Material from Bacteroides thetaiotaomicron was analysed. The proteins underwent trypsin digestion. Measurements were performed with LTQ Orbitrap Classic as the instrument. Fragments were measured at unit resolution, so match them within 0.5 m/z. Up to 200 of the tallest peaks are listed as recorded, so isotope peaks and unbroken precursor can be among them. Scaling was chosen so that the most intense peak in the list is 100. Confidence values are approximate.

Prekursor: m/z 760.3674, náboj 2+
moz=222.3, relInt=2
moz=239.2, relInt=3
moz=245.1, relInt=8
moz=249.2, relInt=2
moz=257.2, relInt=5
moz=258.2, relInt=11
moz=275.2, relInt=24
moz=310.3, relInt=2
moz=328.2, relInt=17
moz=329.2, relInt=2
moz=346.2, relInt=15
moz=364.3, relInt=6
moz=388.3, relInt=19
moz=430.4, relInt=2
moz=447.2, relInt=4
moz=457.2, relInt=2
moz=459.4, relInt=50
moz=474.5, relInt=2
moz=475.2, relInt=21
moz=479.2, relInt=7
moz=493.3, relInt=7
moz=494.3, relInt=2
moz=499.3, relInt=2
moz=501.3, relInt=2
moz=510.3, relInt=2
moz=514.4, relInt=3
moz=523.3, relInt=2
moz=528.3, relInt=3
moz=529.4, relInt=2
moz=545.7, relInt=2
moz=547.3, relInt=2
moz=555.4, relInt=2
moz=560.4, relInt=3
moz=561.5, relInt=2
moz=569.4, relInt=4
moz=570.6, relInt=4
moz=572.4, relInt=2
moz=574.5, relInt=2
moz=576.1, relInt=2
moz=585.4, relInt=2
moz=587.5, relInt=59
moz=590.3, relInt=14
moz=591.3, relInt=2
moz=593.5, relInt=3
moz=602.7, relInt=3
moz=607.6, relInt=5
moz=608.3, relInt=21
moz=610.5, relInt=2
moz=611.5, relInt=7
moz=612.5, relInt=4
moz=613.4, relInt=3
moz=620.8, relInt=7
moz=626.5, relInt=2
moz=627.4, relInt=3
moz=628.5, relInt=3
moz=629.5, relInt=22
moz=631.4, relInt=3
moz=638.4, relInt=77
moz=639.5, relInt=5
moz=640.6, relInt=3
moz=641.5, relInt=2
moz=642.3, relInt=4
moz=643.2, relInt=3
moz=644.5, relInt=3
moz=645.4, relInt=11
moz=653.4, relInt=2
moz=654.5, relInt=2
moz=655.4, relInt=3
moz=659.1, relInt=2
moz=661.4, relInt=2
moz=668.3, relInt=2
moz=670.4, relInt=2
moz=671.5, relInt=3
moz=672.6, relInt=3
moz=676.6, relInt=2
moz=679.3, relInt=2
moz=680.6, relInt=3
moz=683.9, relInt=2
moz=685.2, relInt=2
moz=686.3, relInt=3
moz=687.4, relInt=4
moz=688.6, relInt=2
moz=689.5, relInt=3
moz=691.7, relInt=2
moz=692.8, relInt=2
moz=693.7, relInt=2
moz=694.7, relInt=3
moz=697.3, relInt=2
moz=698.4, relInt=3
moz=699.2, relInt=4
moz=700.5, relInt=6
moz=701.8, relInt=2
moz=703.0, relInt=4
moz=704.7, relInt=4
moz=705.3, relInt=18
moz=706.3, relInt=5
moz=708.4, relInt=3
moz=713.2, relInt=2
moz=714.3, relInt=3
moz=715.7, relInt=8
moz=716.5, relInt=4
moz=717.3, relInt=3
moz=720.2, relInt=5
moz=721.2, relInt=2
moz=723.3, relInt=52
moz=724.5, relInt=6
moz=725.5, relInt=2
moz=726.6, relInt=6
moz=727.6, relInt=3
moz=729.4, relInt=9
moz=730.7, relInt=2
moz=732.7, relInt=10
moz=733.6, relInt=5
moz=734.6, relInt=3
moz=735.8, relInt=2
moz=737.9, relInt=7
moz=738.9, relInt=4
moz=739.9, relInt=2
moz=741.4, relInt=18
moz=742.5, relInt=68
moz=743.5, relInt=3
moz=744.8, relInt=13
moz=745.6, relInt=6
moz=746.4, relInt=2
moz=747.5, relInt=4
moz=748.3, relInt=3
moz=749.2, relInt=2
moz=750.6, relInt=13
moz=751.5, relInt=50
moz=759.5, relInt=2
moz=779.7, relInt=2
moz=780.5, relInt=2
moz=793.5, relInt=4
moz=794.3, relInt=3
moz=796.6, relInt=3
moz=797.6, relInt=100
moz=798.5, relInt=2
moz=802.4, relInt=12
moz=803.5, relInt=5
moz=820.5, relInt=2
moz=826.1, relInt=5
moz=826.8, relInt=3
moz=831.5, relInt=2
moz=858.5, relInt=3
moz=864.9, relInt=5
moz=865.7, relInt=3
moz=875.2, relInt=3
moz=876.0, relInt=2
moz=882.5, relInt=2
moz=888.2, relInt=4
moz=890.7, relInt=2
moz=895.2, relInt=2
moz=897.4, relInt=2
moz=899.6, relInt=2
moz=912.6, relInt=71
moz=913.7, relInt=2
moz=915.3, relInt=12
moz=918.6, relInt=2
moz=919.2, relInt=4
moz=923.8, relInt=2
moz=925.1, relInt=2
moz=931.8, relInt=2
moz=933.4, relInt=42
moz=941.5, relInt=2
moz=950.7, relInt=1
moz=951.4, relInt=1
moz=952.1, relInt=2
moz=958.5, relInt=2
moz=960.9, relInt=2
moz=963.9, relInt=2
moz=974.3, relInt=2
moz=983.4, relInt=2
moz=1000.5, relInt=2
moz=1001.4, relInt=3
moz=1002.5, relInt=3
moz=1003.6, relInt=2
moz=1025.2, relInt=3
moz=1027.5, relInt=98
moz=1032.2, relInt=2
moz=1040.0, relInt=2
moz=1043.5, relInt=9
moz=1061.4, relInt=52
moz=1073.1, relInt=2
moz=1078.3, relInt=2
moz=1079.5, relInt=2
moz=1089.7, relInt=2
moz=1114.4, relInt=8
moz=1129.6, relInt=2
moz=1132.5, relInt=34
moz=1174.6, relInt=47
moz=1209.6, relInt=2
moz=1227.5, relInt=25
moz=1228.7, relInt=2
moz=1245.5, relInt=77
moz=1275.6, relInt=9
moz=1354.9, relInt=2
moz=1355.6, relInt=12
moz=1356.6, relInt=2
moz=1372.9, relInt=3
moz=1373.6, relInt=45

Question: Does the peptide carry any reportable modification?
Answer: None to report.

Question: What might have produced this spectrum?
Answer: DETFDDPIQAIQK (confident, 99%)

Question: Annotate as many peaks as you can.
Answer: 245.1 is b2, 257.2 is y2-H2O, 258.2 is y2-NH3, 275.2 is y2, 328.2 is b3-H2O, 346.2 is b3, 388.3 is y3, 459.4 is y4, 475.2 is b4-H2O, 493.3 is b4, 494.3 is b4 iso1, 587.5 is y5, 590.3 is b5-H2O, 591.3 is b5-H2O iso1, 608.3 is b5, 629.5 is y11-H2O 2+, 638.4 is y11 2+, 700.5 is y6, 705.3 is b6-H2O, 706.3 is b6-H2O iso1, 723.3 is b6, 751.5 is precursor-H2O 2+, 797.6 is y7, 798.5 is y7 iso1, 802.4 is b7-H2O, 803.5 is b7-H2O iso1, 912.6 is y8, 913.7 is y8 iso1, 915.3 is b8-H2O, 933.4 is b8, 1027.5 is y9, 1043.5 is b9-H2O, 1061.4 is b9, 1114.4 is b10-H2O, 1132.5 is b10, 1174.6 is y10, 1245.5 is b11, 1275.6 is y11, 1355.6 is b12-H2O, 1373.6 is b12

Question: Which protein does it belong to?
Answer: argininosuccinate synthase (K0H07_20935, A0AAW4Z7D7), residues 231 to 243 (other genes whose proteins hold it: 2).